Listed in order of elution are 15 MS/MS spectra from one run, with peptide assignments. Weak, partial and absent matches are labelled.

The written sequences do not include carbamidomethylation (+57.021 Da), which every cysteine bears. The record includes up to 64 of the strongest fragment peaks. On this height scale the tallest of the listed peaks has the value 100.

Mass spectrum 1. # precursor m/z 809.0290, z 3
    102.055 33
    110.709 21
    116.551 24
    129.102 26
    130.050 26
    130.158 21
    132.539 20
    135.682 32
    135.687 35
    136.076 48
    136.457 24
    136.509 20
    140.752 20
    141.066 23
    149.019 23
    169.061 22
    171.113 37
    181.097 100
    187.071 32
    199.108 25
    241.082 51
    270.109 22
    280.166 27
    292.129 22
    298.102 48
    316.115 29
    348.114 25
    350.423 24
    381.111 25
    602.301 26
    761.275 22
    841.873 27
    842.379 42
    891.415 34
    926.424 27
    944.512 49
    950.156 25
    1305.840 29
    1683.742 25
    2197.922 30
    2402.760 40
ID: EGEEPTVYSDDEEPKDETARK as its M+1 isotope [0.90]
Organism: Mus musculus
Fragment ions:
m/z 102.055: a1
m/z 129.102: y1-H2O
m/z 136.076: Y immonium
m/z 169.061: b2-H2O
m/z 187.071: b2
m/z 298.102: b3-H2O
m/z 316.115: b3
m/z 841.873: y14++
m/z 842.379: y14++ iso1
m/z 891.415: y15++
m/z 944.512: y8

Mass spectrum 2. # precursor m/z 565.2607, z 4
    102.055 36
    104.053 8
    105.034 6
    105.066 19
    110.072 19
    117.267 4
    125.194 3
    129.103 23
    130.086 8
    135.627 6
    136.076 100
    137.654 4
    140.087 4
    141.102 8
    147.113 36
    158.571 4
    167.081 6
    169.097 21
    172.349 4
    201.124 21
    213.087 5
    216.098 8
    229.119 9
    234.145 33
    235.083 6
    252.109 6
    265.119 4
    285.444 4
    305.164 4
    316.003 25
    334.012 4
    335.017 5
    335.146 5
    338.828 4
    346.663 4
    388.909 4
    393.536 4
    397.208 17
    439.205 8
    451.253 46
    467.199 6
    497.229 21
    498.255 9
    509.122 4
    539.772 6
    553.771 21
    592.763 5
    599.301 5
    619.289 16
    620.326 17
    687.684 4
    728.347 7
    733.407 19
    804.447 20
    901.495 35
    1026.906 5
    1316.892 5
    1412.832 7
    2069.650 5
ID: SQNHPDSRAIMYEETTYSK as its M+1 isotope [0.99]
Organism: Mus musculus
Fragment ions:
m/z 102.055: E immonium
m/z 104.053: M immonium
m/z 110.072: H immonium
m/z 129.103: y1-H2O
m/z 130.086: y1-NH3
m/z 136.076: Y immonium
m/z 147.113: y1
m/z 213.087: int PD
m/z 216.098: b2
m/z 234.145: y2
m/z 252.109: int NH
m/z 265.119: int TY
m/z 397.208: y3
m/z 439.205: a4
m/z 467.199: b4
m/z 497.229: b9++
m/z 498.255: y4
m/z 553.771: b10++
m/z 599.301: y5
m/z 619.289: b11++
m/z 728.347: y6

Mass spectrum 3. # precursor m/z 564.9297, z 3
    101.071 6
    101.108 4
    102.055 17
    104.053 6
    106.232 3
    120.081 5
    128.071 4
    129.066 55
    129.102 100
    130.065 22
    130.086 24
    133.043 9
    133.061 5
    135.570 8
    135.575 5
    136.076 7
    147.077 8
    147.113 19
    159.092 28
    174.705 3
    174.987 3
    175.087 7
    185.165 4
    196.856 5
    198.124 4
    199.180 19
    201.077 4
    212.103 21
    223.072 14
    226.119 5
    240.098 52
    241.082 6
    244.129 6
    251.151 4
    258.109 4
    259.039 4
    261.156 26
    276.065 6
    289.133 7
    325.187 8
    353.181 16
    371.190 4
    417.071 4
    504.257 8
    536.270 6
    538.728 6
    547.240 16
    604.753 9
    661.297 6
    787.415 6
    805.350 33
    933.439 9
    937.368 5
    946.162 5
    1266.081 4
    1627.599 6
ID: EQLLDCKGEDGWNK as its M+1 isotope [0.99]
Organism: Mus musculus
Fragment ions:
m/z 101.071: Q immonium
m/z 101.108: K immonium
m/z 102.055: a1
m/z 129.102: y1-H2O
m/z 130.086: y1-NH3
m/z 133.043: C(cam) immonium
m/z 147.113: y1
m/z 159.092: W immonium
m/z 240.098: b2-H2O
m/z 241.082: b2-NH3
m/z 244.129: y2-NH3
m/z 258.109: b2
m/z 261.156: y2
m/z 276.065: int DC
m/z 289.133: int CK
m/z 353.181: b3-H2O
m/z 371.190: b3
m/z 504.257: y4
m/z 538.728: y9-NH3++
m/z 547.240: y9++
m/z 604.753: y10++
m/z 661.297: y11++
m/z 805.350: y7
m/z 933.439: y8

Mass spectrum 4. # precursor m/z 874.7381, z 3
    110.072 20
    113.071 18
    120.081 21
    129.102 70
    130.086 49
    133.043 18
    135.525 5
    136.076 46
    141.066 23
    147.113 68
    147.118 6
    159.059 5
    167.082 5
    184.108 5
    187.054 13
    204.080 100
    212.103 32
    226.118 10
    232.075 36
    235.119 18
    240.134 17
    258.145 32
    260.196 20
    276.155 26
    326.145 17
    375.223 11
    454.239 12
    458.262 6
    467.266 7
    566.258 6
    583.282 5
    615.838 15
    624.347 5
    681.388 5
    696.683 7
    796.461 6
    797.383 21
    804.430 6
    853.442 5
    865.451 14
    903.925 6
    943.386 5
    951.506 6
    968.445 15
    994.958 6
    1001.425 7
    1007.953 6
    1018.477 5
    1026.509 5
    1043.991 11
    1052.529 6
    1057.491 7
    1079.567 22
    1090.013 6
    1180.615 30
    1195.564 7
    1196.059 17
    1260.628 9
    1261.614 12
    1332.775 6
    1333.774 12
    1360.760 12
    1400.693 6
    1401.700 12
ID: CAPNNKEEYNGYTGAFRCLVEK as its M+2 isotope [0.98]
Fragment ions:
m/z 120.081: F immonium
m/z 129.102: y1-H2O
m/z 130.086: y1-NH3
m/z 133.043: a1
m/z 136.076: Y immonium
m/z 147.113: y1
m/z 184.108: int PN-CO
m/z 204.080: a2
m/z 212.103: int PN
m/z 232.075: b2
m/z 258.145: y2-H2O
m/z 276.155: y2
m/z 326.145: int PNN
m/z 375.223: y3
m/z 454.239: int PNNK
m/z 583.282: int PNNKE
m/z 804.430: y6
m/z 903.925: y15++
m/z 943.386: b8
m/z 951.506: y7
m/z 968.445: y16++
m/z 1079.567: y9
m/z 1180.615: y10
m/z 1400.693: y12
m/z 1401.700: y12 iso1

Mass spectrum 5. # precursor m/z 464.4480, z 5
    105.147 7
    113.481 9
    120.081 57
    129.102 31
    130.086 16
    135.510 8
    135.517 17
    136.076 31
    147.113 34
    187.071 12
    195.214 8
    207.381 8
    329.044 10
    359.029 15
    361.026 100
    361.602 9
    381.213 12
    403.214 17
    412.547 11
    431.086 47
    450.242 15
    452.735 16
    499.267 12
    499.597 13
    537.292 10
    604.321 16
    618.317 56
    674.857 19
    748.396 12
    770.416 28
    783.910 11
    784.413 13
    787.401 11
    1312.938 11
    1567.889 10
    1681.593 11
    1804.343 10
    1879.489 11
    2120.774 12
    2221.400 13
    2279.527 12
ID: GRELYERPPHLFAIADAAYK as its M+1 isotope [0.90]
Organism: Mus musculus
Fragment ions:
m/z 120.081: F immonium
m/z 129.102: y1-H2O
m/z 130.086: y1-NH3
m/z 136.076: Y immonium
m/z 147.113: y1
m/z 187.071: int AD
m/z 381.213: y3
m/z 412.547: b10+++
m/z 450.242: b11+++
m/z 452.735: b7++
m/z 499.267: b12+++
m/z 499.597: b12+++ iso1
m/z 618.317: b10++
m/z 674.857: b11++
m/z 748.396: b12++
m/z 783.910: b13++
m/z 784.413: b13++ iso1

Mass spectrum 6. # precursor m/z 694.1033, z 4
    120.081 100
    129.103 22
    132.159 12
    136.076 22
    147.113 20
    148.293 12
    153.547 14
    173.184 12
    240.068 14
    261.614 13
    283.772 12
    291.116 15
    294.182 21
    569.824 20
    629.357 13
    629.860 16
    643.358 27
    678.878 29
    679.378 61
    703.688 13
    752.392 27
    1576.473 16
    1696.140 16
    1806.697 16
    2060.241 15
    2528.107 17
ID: KRPQRATSNVFAM(+15.99)FDQSQIQEFK as its M+1 isotope [0.90]
Fragment ions:
m/z 120.081: F immonium
m/z 129.103: y1-H2O
m/z 147.113: y1
m/z 294.182: y2
m/z 569.824: b10++
m/z 643.358: b11++
m/z 678.878: b12++
m/z 679.378: b12++ iso1
m/z 703.688: b18+++
m/z 752.392: b13++

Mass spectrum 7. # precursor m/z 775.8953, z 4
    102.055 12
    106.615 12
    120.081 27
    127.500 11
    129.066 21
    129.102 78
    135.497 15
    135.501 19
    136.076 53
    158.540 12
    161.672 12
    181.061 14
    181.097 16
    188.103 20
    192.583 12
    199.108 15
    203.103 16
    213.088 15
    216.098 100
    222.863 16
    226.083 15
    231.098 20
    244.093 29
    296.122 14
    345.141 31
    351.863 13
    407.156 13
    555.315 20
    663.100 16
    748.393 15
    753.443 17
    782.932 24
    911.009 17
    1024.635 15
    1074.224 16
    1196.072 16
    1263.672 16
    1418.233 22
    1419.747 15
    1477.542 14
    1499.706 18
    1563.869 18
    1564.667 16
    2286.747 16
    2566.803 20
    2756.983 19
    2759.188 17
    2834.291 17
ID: TNETEYQDPTVKEPGVNTTLQVRFFGK as its M+2 isotope [0.60]
Fragment ions:
m/z 102.055: E immonium
m/z 120.081: F immonium
m/z 129.102: y1-H2O
m/z 136.076: Y immonium
m/z 188.103: a2
m/z 216.098: b2
m/z 345.141: b3
m/z 407.156: int YQD
m/z 555.315: int PTVKE
m/z 753.443: y6
m/z 911.009: y16++
m/z 1563.869: y14

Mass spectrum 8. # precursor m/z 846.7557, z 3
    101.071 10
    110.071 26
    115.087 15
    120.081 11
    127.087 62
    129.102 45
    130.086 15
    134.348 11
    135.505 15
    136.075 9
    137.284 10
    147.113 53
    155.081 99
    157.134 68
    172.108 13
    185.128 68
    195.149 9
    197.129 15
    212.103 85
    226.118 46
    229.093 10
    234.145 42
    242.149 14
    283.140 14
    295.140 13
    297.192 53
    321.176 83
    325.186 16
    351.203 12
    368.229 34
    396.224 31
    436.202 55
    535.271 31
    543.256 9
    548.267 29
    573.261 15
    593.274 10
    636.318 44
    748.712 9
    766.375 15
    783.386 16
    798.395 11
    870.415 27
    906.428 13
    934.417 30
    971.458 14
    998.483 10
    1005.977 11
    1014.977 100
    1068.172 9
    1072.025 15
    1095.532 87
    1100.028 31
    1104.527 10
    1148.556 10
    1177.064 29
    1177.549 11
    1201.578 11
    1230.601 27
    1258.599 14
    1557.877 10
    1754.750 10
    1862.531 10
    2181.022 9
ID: IAGPGLSSCVRACIPQSFTVDSSK as its M+1 isotope [0.99]
Organism: Mus musculus
Fragment ions:
m/z 101.071: Q immonium
m/z 120.081: F immonium
m/z 127.087: int GP-CO
m/z 129.102: y1-H2O
m/z 130.086: y1-NH3
m/z 147.113: y1
m/z 155.081: int GP
m/z 157.134: a2
m/z 185.128: b2
m/z 212.103: int GPG
m/z 226.118: int PQ
m/z 234.145: y2
m/z 242.149: b3
m/z 283.140: int AGPG
m/z 321.176: y3
m/z 325.186: int GPGL
m/z 368.229: a5
m/z 396.224: b5
m/z 436.202: y4
m/z 535.271: y5
m/z 548.267: y10++
m/z 636.318: y6
m/z 783.386: y7
m/z 798.395: y14++
m/z 870.415: y8
m/z 971.458: y17++
m/z 998.483: y9
m/z 1005.977: y18-H2O++
m/z 1014.977: y18++
m/z 1095.532: y10
m/z 1100.028: y20++
m/z 1148.556: y21++
m/z 1177.064: y22++
m/z 2181.022: y20-H2O

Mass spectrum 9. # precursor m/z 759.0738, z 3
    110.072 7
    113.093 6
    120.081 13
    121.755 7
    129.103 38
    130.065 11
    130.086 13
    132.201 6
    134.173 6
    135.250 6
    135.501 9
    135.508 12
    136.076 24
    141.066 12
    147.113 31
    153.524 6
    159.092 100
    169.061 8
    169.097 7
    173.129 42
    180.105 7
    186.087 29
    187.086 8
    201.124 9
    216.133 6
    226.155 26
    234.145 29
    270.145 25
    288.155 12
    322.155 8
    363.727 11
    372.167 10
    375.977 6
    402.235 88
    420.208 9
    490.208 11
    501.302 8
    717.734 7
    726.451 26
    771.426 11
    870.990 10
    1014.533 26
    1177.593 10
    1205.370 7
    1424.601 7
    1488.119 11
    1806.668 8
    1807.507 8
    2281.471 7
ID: ANWYFLLARSNPDPKVPASK as its M+1 isotope [0.90]
Organism: Mus musculus
Fragment ions:
m/z 120.081: F immonium
m/z 129.103: y1-H2O
m/z 130.086: y1-NH3
m/z 136.076: Y immonium
m/z 147.113: y1
m/z 159.092: W immonium
m/z 169.061: b2-NH3
m/z 169.097: int PA
m/z 186.087: b2
m/z 216.133: y2-H2O
m/z 226.155: int PK
m/z 234.145: y2
m/z 288.155: y3-NH3
m/z 363.727: y7++
m/z 372.167: b3
m/z 402.235: y4
m/z 501.302: y5
m/z 726.451: y7

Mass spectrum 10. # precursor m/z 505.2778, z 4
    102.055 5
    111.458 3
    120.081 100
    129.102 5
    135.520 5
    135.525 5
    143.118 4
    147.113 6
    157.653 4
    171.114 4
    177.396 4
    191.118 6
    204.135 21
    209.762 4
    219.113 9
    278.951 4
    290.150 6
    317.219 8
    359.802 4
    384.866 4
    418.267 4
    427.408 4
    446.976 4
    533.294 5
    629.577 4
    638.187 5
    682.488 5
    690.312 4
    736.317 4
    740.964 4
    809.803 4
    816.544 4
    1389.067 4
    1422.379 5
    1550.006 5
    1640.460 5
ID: FAAVGFHRALTAELDTLGK as its M+1 isotope [0.90]
Organism: Mus musculus
Fragment ions:
m/z 102.055: E immonium
m/z 120.081: F immonium
m/z 129.102: y1-H2O
m/z 143.118: int AV-CO
m/z 147.113: y1
m/z 171.114: int AV
m/z 191.118: a2
m/z 204.135: y2
m/z 219.113: b2
m/z 290.150: b3
m/z 317.219: y3
m/z 418.267: y4
m/z 533.294: y5

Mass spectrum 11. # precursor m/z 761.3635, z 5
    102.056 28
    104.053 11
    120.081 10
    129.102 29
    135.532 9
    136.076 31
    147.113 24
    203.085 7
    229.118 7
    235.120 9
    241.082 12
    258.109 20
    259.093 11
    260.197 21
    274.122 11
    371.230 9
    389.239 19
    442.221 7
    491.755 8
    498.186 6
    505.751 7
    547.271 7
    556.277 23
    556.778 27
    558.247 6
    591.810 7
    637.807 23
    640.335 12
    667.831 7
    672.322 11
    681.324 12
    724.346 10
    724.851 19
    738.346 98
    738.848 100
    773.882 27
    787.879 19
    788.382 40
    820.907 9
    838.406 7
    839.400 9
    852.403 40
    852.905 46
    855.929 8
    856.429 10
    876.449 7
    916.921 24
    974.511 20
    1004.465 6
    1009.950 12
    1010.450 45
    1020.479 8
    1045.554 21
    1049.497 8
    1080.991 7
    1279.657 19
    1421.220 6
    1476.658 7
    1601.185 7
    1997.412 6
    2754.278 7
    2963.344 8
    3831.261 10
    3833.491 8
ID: RSRCFGFVTYSNVEEADAAMAASPHAVDGNTVELK as its M+3 isotope [0.99]
Organism: Mus musculus
Fragment ions:
m/z 102.056: E immonium
m/z 104.053: M immonium
m/z 120.081: F immonium
m/z 129.102: y1-H2O
m/z 136.076: Y immonium
m/z 147.113: y1
m/z 203.085: int AM
m/z 229.118: int VE
m/z 235.120: int PH
m/z 241.082: int EE-H2O
m/z 258.109: int ADA
m/z 259.093: int EE
m/z 260.197: y2
m/z 274.122: int AAM
m/z 371.230: y3-H2O
m/z 389.239: y3
m/z 505.751: b8++
m/z 547.271: y16+++
m/z 556.277: b9++
m/z 556.778: b9++ iso1
m/z 591.810: y11++
m/z 637.807: b10++
m/z 640.335: y12++
m/z 672.322: b11-H2O++
m/z 681.324: b11++
m/z 738.346: b12++
m/z 738.848: b12++ iso1
m/z 787.879: b13++
m/z 788.382: b13++ iso1
m/z 852.403: b14++
m/z 852.905: b14++ iso1
m/z 855.929: y17++
m/z 856.429: y17++ iso1
m/z 916.921: b15++
m/z 974.511: y9
m/z 1009.950: b17++
m/z 1010.450: b17++ iso1
m/z 1045.554: y10
m/z 1080.991: b19++
m/z 1279.657: y12

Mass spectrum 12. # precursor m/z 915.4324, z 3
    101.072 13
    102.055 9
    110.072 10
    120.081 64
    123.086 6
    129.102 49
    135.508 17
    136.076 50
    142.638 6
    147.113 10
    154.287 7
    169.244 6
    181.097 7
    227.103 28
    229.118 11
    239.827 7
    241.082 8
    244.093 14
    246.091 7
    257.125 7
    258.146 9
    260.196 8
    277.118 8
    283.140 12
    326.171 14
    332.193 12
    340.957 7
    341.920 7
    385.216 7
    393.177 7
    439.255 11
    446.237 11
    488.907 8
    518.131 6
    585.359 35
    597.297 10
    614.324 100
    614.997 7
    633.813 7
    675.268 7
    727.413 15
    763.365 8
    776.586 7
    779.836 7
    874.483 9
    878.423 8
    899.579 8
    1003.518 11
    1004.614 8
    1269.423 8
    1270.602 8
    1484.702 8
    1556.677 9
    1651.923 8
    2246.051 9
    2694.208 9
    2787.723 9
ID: YNSRLENMNGFEEGVEFLPANNAK as its M+1 isotope [0.85]
Organism: Mus musculus
Fragment ions:
m/z 102.055: E immonium
m/z 120.081: F immonium
m/z 129.102: y1-H2O
m/z 136.076: Y immonium
m/z 147.113: y1
m/z 283.140: int PAN
m/z 332.193: y3
m/z 446.237: y4
m/z 597.297: y6-NH3
m/z 614.324: y6
m/z 727.413: y7
m/z 763.365: b6
m/z 874.483: y8
m/z 1003.518: y9

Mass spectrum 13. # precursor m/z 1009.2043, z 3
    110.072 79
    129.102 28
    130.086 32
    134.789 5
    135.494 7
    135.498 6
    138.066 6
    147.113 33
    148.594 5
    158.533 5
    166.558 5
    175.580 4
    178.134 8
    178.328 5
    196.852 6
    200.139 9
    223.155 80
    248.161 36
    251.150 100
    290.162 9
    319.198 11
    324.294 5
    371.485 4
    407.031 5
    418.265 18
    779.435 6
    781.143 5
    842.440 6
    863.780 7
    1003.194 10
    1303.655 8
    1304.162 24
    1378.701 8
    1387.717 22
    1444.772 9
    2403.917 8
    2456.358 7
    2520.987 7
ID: HLTSNSPRLVQNCLWTLRN(+0.98)LSDVATK as its M+1 isotope [0.20]; else HLTSNSPRLVQN(+0.98)CLWTLRNLSDVATK as its M+1 isotope [0.15]; else HLTSN(+0.98)SPRLVQNCLWTLRNLSDVATK as its M+1 isotope [0.10]; else HLTSNSPRLVQNCLWTLRNLSDVATK as its M+2 isotope [0.10]
Fragment ions, taking the likeliest candidate:
m/z 110.072: H immonium
m/z 129.102: y1-H2O
m/z 130.086: y1-NH3
m/z 147.113: y1
m/z 223.155: a2
m/z 248.161: y2
m/z 251.150: b2
m/z 319.198: y3
m/z 418.265: y4
m/z 1003.194: p-NH3+++
m/z 1304.162: b22++
m/z 1378.701: y24-H2O++
m/z 1387.717: y24++

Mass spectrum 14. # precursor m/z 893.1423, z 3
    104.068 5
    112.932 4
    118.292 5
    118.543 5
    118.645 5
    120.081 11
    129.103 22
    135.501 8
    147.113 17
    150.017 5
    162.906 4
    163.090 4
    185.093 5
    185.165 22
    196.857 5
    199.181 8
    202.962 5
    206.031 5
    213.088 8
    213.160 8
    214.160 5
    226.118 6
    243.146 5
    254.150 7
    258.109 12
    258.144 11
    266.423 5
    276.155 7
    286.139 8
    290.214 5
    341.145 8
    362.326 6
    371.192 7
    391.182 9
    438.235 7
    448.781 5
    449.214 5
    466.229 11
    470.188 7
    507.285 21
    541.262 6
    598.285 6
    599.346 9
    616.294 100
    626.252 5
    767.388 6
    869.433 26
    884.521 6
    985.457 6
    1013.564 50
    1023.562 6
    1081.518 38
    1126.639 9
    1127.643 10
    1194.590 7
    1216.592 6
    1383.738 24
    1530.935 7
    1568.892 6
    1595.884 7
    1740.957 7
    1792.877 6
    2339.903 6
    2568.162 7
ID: VLEDSRTVLIAADVLPDGPVPQDEK as its M+1 isotope [0.99]
Organism: Mus musculus
Fragment ions:
m/z 129.103: y1-H2O
m/z 147.113: y1
m/z 185.093: int PD-CO
m/z 185.165: a2
m/z 213.088: int PD
m/z 213.160: b2
m/z 226.118: int PQ
m/z 254.150: int GPV
m/z 258.109: int AAD
m/z 258.144: y2-H2O
m/z 276.155: y2
m/z 286.139: int ADV
m/z 341.145: int PQD
m/z 371.192: int IAAD
m/z 391.182: y3
m/z 466.229: int PDGPV
m/z 470.188: int PQDE
m/z 507.285: b9++
m/z 541.262: y10++
m/z 598.285: y5-H2O
m/z 599.346: b11++
m/z 616.294: y5
m/z 869.433: y8
m/z 1013.564: b9
m/z 1081.518: y10
m/z 1126.639: b10
m/z 1127.643: b10 iso1
m/z 1194.590: y11
m/z 1383.738: b13
m/z 1595.884: b15

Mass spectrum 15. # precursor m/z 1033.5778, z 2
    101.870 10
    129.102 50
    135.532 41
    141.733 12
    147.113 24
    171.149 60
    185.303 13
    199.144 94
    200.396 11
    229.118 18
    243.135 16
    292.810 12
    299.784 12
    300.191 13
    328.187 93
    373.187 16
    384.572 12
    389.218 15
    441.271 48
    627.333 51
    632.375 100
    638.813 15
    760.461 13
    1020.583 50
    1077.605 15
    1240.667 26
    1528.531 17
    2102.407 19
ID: VVELVDAVYGPYKPFQLK as its M+1 isotope [0.99]
Organism: Mus musculus
Fragment ions:
m/z 129.102: y1-H2O
m/z 147.113: y1
m/z 171.149: a2
m/z 199.144: b2
m/z 229.118: int VE
m/z 243.135: int EL
m/z 300.191: a3
m/z 328.187: b3
m/z 373.187: int PFQ
m/z 389.218: int PYK
m/z 441.271: b4
m/z 632.375: y5
m/z 760.461: y6
m/z 1020.583: y8
m/z 1077.605: y9
m/z 1240.667: y10

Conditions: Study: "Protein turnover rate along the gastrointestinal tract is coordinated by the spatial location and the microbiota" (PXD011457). Sample species: Mus musculus. Proteolysis: trypsin. Peptide fragmentation: HCD.